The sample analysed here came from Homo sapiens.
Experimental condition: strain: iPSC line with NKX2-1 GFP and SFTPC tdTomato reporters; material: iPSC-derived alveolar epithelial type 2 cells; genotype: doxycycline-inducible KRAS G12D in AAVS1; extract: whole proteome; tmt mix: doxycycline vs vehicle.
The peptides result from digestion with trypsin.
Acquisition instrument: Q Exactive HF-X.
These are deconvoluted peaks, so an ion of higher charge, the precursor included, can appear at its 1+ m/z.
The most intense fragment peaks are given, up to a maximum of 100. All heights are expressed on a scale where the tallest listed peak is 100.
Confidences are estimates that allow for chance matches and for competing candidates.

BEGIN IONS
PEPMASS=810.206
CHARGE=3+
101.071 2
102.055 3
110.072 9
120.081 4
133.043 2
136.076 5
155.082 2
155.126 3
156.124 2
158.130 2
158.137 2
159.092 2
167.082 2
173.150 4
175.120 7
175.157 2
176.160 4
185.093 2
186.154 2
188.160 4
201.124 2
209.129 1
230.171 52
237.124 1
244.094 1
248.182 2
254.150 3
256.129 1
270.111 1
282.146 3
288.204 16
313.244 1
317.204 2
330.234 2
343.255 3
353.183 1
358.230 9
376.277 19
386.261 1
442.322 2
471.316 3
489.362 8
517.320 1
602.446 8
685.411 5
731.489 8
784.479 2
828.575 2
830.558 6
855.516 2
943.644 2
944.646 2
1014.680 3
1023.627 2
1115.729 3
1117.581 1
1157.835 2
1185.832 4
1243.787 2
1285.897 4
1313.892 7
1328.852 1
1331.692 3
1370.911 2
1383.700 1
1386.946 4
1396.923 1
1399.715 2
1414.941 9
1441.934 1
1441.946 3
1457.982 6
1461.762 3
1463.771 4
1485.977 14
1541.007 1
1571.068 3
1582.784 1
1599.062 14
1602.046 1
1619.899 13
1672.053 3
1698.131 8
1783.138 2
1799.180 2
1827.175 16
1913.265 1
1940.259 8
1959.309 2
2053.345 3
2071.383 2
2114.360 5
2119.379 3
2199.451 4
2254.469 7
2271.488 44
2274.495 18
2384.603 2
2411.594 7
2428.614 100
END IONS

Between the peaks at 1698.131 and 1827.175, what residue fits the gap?
The gap amounts to 129.044; the matching residue is glutamate (E) at residue mass 129.043.

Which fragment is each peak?
376.277 is y1 +K[+229.1629], 489.362 is y2 +L, 602.446 is y3 +L, 731.489 is y4 +E, 830.558 is y5 +V, 943.644 is y6 +L, 1014.680 is y7 +A, 1115.729 is y8 +T, 1243.787 is y9 +Q, 2071.383 is y12 +IK[+229.1629]K[+229.1629], 358.230 is b1 +[+229.1629]-Q, 471.316 is b2 +I, 828.575 is b3 +K[+229.1629], 1185.832 is b4 +K[+229.1629], 1313.892 is b5 +Q, 1414.941 is b6 +T, 1485.977 is b7 +A, 1599.062 is b8 +L, 1698.131 is b9 +V, 1827.175 is b10 +E, 1940.259 is b11 +L, 2053.345 is b12 +L, 1396.923 is b6-H2O, 330.234 is a1, 1157.835 is a4, 1285.897 is a5, 1386.946 is a6, 1457.982 is a7, 1571.068 is a8, 1799.180 is a10, 2428.614 is prec, 101.071 is imm. Q, 102.055 is imm. E, 230.171 is whole tag

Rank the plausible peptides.
1) [+229.1629]-QIK[+229.1629]K[+229.1629]QTALVELLK[+229.1629] (99%)

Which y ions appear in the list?
y1, y2, y3, y4, y5, y6, y7, y8, y9 and y12.

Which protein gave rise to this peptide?
Albumin (ALB, P02769, Bos taurus), residues 545 to 557.

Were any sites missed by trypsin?
The sequence shows 2: after K3 and K4.

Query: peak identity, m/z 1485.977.
m/z: 1485.977 | Ion: b7 | Description: the first 7 residues (QIKKQTA), charge 1+